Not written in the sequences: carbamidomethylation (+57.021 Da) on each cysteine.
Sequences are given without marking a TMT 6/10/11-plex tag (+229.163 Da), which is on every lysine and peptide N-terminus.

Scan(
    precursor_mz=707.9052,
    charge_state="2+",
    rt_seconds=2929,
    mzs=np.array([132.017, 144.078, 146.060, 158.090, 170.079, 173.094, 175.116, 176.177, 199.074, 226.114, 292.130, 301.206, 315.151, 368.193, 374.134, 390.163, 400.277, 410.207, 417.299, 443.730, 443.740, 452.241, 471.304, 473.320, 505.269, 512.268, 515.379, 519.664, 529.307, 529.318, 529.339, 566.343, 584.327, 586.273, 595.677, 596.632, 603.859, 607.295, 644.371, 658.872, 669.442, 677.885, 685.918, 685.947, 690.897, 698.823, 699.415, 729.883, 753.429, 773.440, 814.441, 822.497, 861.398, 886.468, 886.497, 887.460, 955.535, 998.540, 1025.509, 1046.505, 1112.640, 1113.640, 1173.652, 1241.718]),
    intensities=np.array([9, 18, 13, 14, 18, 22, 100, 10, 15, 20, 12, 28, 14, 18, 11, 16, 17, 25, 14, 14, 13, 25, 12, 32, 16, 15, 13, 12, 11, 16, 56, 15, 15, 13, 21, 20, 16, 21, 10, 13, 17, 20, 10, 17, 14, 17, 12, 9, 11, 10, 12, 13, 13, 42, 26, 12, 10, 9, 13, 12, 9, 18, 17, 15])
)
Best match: AVELEDLLQR
Estimated probability: 0.99
Close rivals: none found
Mods: only the fixed ones | Molecular formula: C59[13C]4H108N15[15N]O20 | Mass error: -5.1 ppm | Cleavages seen: 7 of 9 | Source protein: Golgi SNAP receptor complex member 1-2 (HaLaN_18005, A0A699ZQZ5)
Ion assignments:
158.090,y1-NH3+
175.116,y1+
301.206,b1+
400.277,b2+
529.318,b3+
529.339,y4+
644.371,y5+
753.429,b5-H2O+
886.468,b6+
886.497,y7+
1112.640,b8+

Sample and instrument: EVs isolated from culture medium; proteins extracted with an exosome protein kit, reduced with DTT, alkylated with iodoacetamide, trypsin digested, C18 desalted, TMT labelled, HPLC fractionated, LC-MS/MS, MaxQuant. The proteins were cleaved with trypsin.